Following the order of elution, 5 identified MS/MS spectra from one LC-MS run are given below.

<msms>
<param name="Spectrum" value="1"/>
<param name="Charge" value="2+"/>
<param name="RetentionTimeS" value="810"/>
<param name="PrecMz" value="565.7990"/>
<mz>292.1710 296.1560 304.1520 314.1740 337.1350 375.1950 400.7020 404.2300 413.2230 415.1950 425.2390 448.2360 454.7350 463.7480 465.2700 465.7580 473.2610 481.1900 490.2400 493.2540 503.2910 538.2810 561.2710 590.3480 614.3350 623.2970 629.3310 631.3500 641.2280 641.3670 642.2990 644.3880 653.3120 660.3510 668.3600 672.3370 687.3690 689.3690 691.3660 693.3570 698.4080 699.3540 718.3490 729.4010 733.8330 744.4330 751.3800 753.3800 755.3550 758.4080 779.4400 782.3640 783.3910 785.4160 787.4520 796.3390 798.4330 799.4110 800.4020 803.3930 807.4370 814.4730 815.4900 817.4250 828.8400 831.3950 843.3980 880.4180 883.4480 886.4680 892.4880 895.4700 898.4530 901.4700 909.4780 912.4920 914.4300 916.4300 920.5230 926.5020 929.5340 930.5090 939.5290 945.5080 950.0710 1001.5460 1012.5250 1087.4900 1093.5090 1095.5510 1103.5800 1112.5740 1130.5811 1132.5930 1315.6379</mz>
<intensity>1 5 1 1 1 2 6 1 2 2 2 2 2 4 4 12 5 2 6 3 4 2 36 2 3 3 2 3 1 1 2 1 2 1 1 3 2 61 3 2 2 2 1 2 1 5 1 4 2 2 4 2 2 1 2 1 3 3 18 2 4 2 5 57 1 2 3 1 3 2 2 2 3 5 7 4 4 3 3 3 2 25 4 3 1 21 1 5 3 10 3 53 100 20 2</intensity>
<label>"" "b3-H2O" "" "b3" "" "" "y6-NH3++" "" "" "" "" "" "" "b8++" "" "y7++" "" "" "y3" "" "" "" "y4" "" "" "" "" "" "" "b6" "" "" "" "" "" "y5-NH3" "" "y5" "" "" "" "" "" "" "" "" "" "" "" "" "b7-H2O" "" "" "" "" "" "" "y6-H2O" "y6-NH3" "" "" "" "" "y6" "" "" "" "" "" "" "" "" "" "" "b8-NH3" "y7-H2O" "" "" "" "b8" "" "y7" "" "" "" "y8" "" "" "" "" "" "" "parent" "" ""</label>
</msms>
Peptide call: EALQKAREW
Est. probability: 99%
Close rivals: n/a
Protein: Lysine-specific demethylase 5A (KDM5A, P29375)
Neutral mass: 1129.583 Da

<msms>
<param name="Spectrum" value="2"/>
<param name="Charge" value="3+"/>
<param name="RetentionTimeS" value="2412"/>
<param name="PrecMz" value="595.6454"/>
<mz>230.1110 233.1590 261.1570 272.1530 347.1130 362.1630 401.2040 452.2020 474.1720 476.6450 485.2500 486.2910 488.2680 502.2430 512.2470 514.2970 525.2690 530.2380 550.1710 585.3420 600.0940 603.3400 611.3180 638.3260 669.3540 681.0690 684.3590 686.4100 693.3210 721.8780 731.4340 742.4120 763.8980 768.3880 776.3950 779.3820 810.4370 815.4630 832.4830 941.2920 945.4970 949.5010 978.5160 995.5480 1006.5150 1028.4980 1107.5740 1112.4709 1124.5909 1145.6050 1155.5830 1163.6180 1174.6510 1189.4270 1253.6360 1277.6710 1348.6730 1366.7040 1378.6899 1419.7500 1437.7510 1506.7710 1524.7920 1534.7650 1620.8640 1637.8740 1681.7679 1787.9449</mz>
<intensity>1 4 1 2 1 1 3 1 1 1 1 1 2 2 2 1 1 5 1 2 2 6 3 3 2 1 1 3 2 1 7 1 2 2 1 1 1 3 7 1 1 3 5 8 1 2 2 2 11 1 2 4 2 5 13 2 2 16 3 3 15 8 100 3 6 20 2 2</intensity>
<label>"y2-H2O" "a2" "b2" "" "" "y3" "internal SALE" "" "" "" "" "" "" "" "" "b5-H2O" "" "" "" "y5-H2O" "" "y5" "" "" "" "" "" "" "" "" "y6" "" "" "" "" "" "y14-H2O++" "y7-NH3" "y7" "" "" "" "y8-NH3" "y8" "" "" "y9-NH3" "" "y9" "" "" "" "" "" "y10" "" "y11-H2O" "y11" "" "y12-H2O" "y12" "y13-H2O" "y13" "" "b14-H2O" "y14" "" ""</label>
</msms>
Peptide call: FLSALEEYTKKLNTQ
Est. probability: 99%
Close rivals: n/a
Protein: Apolipoprotein A-I (APOA1, P02647)
Neutral mass: 1783.914 Da

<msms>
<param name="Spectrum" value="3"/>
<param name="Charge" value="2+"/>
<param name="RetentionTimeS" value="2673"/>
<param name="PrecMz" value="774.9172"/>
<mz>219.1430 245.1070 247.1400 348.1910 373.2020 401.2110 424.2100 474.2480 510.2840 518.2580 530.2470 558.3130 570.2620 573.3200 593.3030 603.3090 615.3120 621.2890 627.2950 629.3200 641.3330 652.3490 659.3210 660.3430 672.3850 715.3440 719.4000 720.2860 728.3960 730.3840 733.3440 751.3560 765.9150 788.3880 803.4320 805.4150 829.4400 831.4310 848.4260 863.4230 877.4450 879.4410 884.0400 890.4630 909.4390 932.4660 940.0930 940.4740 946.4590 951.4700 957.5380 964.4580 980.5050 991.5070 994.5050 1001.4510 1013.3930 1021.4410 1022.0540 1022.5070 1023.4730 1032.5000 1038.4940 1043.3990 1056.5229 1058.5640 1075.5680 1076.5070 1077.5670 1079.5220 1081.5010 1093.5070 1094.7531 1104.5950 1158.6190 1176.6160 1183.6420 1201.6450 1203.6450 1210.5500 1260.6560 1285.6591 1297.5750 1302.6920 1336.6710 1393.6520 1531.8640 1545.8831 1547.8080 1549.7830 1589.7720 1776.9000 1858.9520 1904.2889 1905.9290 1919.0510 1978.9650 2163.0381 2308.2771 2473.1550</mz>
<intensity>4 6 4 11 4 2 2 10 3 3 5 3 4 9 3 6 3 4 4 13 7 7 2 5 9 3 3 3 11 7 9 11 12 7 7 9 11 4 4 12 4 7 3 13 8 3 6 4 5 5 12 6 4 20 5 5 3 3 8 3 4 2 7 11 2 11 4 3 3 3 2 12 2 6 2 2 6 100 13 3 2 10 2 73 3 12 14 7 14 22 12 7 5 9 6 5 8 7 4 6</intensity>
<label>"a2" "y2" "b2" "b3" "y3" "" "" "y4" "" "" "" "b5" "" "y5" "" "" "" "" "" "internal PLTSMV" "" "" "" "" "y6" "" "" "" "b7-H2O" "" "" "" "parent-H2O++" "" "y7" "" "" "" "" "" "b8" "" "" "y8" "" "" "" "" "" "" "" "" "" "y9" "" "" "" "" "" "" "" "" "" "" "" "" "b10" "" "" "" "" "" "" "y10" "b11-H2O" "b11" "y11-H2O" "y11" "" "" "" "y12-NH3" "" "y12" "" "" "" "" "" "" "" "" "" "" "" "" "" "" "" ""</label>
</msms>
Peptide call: FVTPLTSMVVTKPE
Est. probability: 99%
Close rivals: n/a
Protein: Inter-alpha-trypsin inhibitor heavy chain H3 (ITIH3, Q06033)
Neutral mass: 1547.820 Da

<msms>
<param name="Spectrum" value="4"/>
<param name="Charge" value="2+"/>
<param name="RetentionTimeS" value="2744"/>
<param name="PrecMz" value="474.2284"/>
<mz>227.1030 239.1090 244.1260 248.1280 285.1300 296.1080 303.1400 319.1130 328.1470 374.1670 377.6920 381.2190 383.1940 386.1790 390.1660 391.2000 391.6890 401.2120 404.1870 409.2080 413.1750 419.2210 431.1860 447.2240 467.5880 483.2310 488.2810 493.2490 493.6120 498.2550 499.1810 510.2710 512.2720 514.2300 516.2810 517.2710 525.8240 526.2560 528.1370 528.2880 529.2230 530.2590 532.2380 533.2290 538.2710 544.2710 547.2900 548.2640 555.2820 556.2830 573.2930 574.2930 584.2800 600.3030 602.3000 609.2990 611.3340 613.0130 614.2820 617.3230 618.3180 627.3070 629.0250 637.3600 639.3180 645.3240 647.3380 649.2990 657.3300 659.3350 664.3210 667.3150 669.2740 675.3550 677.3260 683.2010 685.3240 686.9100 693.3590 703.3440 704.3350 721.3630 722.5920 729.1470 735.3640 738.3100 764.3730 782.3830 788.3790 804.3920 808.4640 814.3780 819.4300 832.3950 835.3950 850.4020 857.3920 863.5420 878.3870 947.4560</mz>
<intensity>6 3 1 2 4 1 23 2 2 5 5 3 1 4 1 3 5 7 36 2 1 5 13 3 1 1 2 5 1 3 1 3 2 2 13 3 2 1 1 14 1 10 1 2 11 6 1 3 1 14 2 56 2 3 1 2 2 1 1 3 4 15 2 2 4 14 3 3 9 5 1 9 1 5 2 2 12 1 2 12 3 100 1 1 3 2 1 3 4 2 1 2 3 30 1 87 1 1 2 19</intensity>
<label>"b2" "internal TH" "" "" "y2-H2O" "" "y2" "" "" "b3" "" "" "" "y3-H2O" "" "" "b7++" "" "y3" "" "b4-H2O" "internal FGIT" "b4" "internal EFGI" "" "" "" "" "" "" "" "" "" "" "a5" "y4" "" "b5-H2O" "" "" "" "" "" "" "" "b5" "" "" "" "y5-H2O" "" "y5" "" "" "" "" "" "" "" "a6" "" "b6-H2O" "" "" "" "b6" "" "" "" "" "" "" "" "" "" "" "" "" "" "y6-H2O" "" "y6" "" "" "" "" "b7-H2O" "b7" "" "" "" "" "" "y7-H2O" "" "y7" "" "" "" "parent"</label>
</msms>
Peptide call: PEFGITHF
Est. probability: 99%
Close rivals: n/a
Protein: Fermitin family homolog 2 (FERMT2, Q96AC1)
Neutral mass: 946.442 Da

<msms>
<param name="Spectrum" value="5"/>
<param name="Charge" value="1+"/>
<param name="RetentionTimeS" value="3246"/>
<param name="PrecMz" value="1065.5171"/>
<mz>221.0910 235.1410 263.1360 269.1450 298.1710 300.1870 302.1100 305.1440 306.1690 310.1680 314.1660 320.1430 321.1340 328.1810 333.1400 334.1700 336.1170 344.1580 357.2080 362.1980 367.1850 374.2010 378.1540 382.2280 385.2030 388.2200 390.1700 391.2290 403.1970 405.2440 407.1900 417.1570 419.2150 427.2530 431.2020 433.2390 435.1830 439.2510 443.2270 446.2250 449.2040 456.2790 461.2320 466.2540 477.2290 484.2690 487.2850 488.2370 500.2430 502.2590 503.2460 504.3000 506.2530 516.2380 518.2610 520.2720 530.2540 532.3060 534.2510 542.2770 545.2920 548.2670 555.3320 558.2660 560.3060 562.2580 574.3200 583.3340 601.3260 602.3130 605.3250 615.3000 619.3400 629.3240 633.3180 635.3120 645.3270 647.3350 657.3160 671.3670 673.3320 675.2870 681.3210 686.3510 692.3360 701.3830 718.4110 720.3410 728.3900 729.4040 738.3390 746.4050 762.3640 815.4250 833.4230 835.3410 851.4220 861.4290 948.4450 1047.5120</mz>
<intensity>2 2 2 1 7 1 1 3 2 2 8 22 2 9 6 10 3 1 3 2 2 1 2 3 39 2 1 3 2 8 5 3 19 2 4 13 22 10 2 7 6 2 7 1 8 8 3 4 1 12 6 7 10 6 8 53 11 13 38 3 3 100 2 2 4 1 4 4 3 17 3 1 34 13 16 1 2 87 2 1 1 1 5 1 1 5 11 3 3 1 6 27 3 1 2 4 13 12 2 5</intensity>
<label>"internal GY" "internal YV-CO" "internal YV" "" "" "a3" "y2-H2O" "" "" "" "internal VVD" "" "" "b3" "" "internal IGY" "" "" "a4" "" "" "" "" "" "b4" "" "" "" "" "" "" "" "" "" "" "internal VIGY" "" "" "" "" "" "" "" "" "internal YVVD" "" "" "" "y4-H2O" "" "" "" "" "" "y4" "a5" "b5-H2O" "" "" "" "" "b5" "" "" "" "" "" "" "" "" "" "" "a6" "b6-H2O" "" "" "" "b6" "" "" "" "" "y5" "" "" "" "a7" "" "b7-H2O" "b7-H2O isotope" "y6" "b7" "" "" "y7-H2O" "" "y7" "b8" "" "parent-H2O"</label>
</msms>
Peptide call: DVIGYVVDW
Est. probability: 99%
Close rivals: n/a
Protein: Oncostatin-M-specific receptor subunit beta (OSMR, Q99650)
Neutral mass: 1064.510 Da

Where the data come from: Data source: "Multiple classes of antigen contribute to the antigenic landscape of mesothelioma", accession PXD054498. The sample under study is from Homo sapiens. Conditions of this sample: material: pleural effusion cells; clinical group: epithelioid malignant pleural mesothelioma; extract: HLA class I peptides (W6/32 immunoprecipitation). The analysis was done without digesting the sample with a protease. Data acquired on Bruker Daltonics timsTOF series.